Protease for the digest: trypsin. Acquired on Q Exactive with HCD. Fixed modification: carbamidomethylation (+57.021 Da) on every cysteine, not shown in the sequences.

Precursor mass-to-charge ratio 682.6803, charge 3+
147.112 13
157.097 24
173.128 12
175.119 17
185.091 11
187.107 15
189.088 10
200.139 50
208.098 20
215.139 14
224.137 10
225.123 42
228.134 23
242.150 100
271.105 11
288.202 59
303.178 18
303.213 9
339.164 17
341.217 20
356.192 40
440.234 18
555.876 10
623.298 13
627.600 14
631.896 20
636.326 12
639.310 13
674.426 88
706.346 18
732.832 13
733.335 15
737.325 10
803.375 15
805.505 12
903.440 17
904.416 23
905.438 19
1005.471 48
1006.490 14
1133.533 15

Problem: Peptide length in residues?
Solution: 17 amino acid residues.

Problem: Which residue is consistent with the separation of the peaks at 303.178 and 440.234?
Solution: The two peaks differ by 137.056; this matches histidine (H), residue mass 137.059.

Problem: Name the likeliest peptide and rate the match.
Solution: LQNLITTEQTTDTFHQR (99%)

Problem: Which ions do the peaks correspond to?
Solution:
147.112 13 unknown
157.097 24 unknown
173.128 12 unknown
175.119 17 y1
185.091 11 unknown
187.107 15 unknown
189.088 10 unknown
200.139 50 unknown
208.098 20 unknown
215.139 14 unknown
224.137 10 b2-H2O
225.123 42 b2-NH3
228.134 23 unknown
242.150 100 b2
271.105 11 unknown
288.202 59 unknown
303.178 18 y2
303.213 9 unknown
339.164 17 b3-NH3
341.217 20 int NLI
356.192 40 b3
440.234 18 y3
555.876 10 unknown
623.298 13 unknown
627.600 14 unknown
631.896 20 unknown
636.326 12 unknown
639.310 13 unknown
674.426 88 unknown
706.346 18 unknown
732.832 13 y12++
733.335 15 y12++ 13C
737.325 10 unknown
803.375 15 y6
805.505 12 unknown
903.440 17 unknown
904.416 23 y7
905.438 19 unknown
1005.471 48 y8
1006.490 14 unknown
1133.533 15 y9

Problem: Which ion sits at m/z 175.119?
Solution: For m/z 175.119, the assignment is y1: the last residue (R), charge 1+.

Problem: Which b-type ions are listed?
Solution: b2 and b3.